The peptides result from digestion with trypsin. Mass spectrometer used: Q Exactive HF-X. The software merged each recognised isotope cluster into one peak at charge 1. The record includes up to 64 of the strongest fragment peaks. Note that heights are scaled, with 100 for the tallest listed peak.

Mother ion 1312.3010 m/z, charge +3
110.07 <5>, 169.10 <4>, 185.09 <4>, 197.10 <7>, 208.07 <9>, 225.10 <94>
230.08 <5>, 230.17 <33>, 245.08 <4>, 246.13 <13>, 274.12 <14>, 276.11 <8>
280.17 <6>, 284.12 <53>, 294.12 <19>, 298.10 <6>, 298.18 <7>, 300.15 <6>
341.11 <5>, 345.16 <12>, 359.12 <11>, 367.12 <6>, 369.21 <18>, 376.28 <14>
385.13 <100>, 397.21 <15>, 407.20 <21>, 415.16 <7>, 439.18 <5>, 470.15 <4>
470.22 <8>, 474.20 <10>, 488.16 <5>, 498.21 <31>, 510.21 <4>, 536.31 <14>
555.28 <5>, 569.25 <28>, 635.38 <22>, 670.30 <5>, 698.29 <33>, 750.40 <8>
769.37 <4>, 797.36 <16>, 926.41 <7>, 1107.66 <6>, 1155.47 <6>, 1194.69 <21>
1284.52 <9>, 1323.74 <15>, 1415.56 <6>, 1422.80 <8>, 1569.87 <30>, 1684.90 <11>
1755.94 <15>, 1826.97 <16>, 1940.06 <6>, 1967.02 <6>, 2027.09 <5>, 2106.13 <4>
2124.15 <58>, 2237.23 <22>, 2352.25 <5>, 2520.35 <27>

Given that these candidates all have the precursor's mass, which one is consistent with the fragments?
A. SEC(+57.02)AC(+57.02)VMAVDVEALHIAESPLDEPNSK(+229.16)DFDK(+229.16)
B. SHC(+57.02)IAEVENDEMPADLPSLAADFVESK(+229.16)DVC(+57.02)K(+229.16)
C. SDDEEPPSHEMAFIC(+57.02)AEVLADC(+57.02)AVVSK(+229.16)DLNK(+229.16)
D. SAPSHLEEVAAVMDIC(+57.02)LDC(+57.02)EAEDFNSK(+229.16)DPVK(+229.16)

Candidate B: SHC(+57.02)IAEVENDEMPADLPSLAADFVESK(+229.16)DVC(+57.02)K(+229.16). b and y ions with a match: 1 for A, 28 for B, 1 for C and 1 for D.

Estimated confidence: very strong, 99%
Fragment matches: y1 +K(+229.16) at 376.28 | y2 +C(+57.02) at 536.31 | y3 +V at 635.38 | y4 +D at 750.40 | y5 +K(+229.16) at 1107.66 | y6 +S at 1194.69 | y7 +E at 1323.74 | y8 +V at 1422.80 | y9 +F at 1569.87 | y10 +D at 1684.90 | y11 +A at 1755.94 | y12 +A at 1826.97 | y13 +L at 1940.06 | y14 +S at 2027.09 | y15 +P at 2124.15 | y16 +L at 2237.23 | y17 +D at 2352.25 | y19 +PA at 2520.35 | b2 +SH at 225.10 | b3 +C(+57.02) at 385.13 | b4 +I at 498.21 | b5 +A at 569.25 | b6 +E at 698.29 | b7 +V at 797.36 | b8 +E at 926.41 | b10 +ND at 1155.47 | b11 +E at 1284.52 | b12 +M at 1415.56 | y15-H2O at 2106.13 | b3-H2O at 367.12 | a2 at 197.10 | a4 at 470.22 | a6 at 670.30 | a7 at 769.37 | PA internal at 169.10 | PS internal at 185.09 | ND internal at 230.08 | DE internal at 245.08 | C(+57.02)I-CO internal at 246.13 | C(+57.02)I internal at 274.12 | LPS-H2O internal at 280.17 | PAD internal at 284.12 | HC(+57.02) internal at 298.10 | LPS internal at 298.18 | AEV internal at 300.15 | END-H2O internal at 341.11 | C(+57.02)IA internal at 345.16 | END internal at 359.12 | PSLA internal at 369.21 | PADL internal at 397.21 | MPAD internal at 415.16 | C(+57.02)IAE internal at 474.20 | ENDE internal at 488.16 | PSLAAD internal at 555.28 | imm H at 110.07 | cleaved tag at 230.17